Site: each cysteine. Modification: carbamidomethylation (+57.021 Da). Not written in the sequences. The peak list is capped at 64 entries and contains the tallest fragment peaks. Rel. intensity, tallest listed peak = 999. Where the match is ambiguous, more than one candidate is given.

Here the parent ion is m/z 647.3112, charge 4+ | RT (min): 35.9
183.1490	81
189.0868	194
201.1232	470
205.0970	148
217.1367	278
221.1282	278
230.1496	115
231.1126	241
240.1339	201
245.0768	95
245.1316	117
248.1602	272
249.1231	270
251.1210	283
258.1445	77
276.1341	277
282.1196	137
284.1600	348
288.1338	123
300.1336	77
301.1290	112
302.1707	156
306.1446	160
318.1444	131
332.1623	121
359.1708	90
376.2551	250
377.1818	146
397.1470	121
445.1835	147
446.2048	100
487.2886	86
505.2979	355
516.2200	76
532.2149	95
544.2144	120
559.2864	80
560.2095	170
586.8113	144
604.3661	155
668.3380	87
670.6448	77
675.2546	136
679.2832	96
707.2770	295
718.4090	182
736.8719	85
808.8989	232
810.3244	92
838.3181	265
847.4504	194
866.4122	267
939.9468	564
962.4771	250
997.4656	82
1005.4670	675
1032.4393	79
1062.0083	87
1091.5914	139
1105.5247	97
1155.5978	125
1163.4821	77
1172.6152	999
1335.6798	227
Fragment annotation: 248.1602 -> y2 | 376.2551 -> y3 | 505.2979 -> y4 | 604.3661 -> y5 | 718.4090 -> y6 | 847.4504 -> y7 | 962.4771 -> y8 | 1172.6152 -> y10 | 586.8113 -> y10^2 | 1335.6798 -> y11 | 668.3380 -> y11^2 | 736.8719 -> y12^2 | 808.8989 -> y14^2 | 866.4122 -> y15^2 | 939.9468 -> y16^2 | 1005.4670 -> y17^2 | 670.6448 -> y17^3 | 1062.0083 -> y18^2 | 1105.5247 -> y19^2 | 276.1341 -> b3 | 377.1818 -> b4 | 230.1496 -> y2-H2O | 487.2886 -> y4-H2O | 1155.5978 -> y10-NH3 | 359.1708 -> b4-H2O | 446.2048 -> b5-H2O | 559.2864 -> b6-H2O | 189.0868 -> TS internal | 201.1232 -> SI internal | 205.0970 -> GF internal | 217.1367 -> IM-CO internal | 221.1282 -> FT-CO internal | 231.1126 -> FT-H2O internal | 240.1339 -> EK-H2O internal | 245.0768 -> DE internal | 245.1316 -> IM internal | 249.1231 -> FT internal | 258.1445 -> EK internal | 282.1196 -> GSH internal | 284.1600 -> TSI-H2O internal | 288.1338 -> GFT-H2O internal | 301.1290 -> HY internal | 302.1707 -> TSI internal | 306.1446 -> GFT internal | 332.1623 -> SIM internal | 397.1470 -> DGSH internal | 445.1835 -> GSHY internal
Likeliest peptide: AGFTSIMFDGSHYPIDENVEKTK
Confidence: near certain
Not ruled out: n/a
Intensity explained: 81% | Bond coverage: 17 of 22 | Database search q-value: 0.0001 | Measured neutral mass: 2585.216 Da

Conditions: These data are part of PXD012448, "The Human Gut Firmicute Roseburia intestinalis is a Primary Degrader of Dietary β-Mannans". Taxonomy: Roseburia intestinalis L1-82. Experimental condition: strain: L1-82; genome: PRJNA30005; medium: YCFA with 0.5% glucose; time: mid-exponential phase. For digestion, trypsin was used. MS/MS on Q Exactive, fragmentation by HCD.